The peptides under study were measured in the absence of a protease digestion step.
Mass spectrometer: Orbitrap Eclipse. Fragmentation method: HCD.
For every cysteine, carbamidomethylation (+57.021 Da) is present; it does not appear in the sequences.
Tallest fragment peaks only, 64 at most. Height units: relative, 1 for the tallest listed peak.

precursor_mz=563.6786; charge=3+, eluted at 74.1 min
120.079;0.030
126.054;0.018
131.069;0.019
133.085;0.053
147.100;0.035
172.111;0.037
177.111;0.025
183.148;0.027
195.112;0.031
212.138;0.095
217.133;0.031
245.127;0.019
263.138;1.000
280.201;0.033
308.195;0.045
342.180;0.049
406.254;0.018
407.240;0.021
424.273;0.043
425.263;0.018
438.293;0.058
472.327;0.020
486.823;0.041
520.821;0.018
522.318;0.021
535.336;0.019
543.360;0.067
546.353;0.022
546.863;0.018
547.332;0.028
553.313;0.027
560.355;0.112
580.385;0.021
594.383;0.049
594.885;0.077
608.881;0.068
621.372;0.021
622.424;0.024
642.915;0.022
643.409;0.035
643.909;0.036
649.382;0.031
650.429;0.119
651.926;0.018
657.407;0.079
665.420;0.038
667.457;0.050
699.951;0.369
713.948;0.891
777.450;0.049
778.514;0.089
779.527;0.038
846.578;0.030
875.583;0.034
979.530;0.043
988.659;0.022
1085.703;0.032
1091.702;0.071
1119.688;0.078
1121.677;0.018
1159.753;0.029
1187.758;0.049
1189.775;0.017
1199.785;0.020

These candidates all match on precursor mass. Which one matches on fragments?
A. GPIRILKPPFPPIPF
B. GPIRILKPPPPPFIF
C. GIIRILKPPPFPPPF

A fits best. Matches (b and y ions) = 10 for A, 5 for B and 6 for C.

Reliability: high
Assignments:
ion	m/z
Imm-F	120.079
PP internal	195.112
y2-18	245.127
y2	263.138
PPI internal	308.195
PPF internal	342.180
b4-18	406.254
b4-17	407.240
b8^2	438.293
b9^2	486.823
b10^2	560.355
b11^2	608.881
b6	650.429
b12^2	657.407
b13^2	713.948
b8	875.583
a10	1091.702
b10	1119.688